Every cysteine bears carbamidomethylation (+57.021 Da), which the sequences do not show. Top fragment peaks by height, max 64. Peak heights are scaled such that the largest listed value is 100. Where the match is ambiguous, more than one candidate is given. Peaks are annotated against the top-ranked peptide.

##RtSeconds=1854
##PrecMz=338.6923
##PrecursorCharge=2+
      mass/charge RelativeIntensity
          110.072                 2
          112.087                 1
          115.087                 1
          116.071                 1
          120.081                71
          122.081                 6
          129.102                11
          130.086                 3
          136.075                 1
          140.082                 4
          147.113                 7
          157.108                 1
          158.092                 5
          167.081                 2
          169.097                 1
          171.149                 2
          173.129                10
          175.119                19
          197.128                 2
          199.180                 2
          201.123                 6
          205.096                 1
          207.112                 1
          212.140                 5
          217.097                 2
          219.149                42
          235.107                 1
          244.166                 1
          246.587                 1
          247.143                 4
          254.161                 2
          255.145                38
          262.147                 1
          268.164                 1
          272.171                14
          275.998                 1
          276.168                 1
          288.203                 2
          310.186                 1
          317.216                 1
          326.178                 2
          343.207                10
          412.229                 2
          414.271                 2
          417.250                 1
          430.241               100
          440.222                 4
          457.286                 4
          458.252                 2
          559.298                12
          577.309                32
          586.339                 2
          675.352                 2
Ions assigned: 112.087 Imm-R-NH3, 120.081 Imm-F, 157.108 y(1)-H2O, 158.092 y(1)-NH3, 169.097 int. AP, 175.119 y(1), 207.112 y(4)-NH3²⁺, 217.097 int. FS-H2O, 219.149 a(2), 235.107 int. FS, 247.143 b(2), 254.161 y(2)-H2O, 255.145 y(2)-NH3, 272.171 y(2), 326.178 y(3)-NH3, 343.207 y(3), 412.229 y(4)-H2O, 430.241 y(4), 559.298 y(5)-H2O, 577.309 y(5)
Leading candidate: VFSAPR
How sure: firm
Modifications: none
Elemental formula: C31H49N9O8
Calculated monoisotopic mass: 675.3704 Da
Precursor error: -0.5 ppm
Bond coverage: 5 of 5
Organism: Homo sapiens
Measured neutral mass: 675.370 Da

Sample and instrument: Source species: Homo sapiens. Protein digestion was performed with trypsin. Ions fragmented via HCD.